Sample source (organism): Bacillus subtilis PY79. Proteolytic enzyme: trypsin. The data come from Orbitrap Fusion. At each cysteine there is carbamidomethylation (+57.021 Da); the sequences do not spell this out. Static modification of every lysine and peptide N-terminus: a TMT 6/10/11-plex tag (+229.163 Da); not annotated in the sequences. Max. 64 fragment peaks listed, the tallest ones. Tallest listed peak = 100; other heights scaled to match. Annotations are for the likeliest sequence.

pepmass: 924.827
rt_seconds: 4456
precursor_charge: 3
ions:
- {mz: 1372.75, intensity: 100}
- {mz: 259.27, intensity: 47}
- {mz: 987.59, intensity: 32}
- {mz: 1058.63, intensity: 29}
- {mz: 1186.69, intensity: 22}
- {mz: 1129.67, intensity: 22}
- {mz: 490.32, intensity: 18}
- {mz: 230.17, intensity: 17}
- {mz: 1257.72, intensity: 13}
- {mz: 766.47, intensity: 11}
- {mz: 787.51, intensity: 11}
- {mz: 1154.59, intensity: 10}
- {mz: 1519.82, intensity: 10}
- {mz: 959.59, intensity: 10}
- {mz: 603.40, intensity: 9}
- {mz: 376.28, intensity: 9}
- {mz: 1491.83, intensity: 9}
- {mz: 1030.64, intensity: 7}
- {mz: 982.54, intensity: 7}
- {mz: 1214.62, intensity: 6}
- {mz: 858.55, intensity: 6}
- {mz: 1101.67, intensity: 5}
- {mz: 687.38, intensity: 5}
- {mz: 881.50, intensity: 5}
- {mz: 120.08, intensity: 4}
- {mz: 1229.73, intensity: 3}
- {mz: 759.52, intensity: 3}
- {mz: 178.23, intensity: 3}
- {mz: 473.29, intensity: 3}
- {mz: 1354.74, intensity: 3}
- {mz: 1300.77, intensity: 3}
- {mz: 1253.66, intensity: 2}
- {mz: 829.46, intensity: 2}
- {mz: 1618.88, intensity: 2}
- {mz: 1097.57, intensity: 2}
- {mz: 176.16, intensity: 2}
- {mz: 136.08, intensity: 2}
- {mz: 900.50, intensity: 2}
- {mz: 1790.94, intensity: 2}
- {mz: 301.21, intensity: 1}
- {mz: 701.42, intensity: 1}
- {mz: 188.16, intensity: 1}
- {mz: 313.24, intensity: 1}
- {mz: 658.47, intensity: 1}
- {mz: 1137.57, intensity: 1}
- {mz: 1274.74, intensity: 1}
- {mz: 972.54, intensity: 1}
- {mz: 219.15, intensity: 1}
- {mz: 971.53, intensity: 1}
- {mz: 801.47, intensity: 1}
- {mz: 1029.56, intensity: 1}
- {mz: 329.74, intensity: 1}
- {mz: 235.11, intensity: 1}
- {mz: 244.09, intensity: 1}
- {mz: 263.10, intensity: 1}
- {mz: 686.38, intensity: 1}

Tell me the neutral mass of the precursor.
2771.459 Da, from (m/z − 1.00728) × 3.

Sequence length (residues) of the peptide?
Peptide length = 20 residues.

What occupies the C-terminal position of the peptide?
The residue is lysine (K).

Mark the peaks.
m/z 376.28: y(1) +K
m/z 490.32: y(2) +N
m/z 603.40: y(3) +I
m/z 766.47: y(4) +Y
m/z 881.50: y(5) +D
m/z 982.54: y(6) +T
m/z 1097.57: y(7) +D
m/z 1154.59: y(8) +G
m/z 1253.66: y(9) +V
m/z 301.21: b(1) +A
m/z 658.47: b(2) +K
m/z 329.74: b(2)^2+
m/z 787.51: b(3) +E
m/z 858.55: b(4) +A
m/z 987.59: b(5) +E
m/z 1058.63: b(6) +A
m/z 1129.67: b(7) +A
m/z 1186.69: b(8) +G
m/z 1257.72: b(9) +A
m/z 1372.75: b(10) +D
m/z 1519.82: b(11) +F
m/z 1618.88: b(12) +V
m/z 1790.94: b(14) +GD
m/z 473.29: y(2)-NH3
m/z 1137.57: y(8)-NH3
m/z 1354.74: b(10)-H2O
m/z 829.46: b(13)-H2O^2+
m/z 759.52: a(3)
m/z 959.59: a(5)
m/z 1030.64: a(6)
m/z 1101.67: a(7)
m/z 1229.73: a(9)
m/z 1491.83: a(11)
m/z 235.11: internal-DF-CO
m/z 244.09: internal-GAD
m/z 263.10: internal-DF
m/z 120.08: immonium F
m/z 136.08: immonium Y
m/z 230.17: intact tag

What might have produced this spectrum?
{"AKEAEAAGADFVGDTDYINK": 0.99}

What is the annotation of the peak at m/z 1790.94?
At m/z 1790.94: b(14), corresponding to the first 14 residues (AKEAEAAGADFVGD), charge 1+.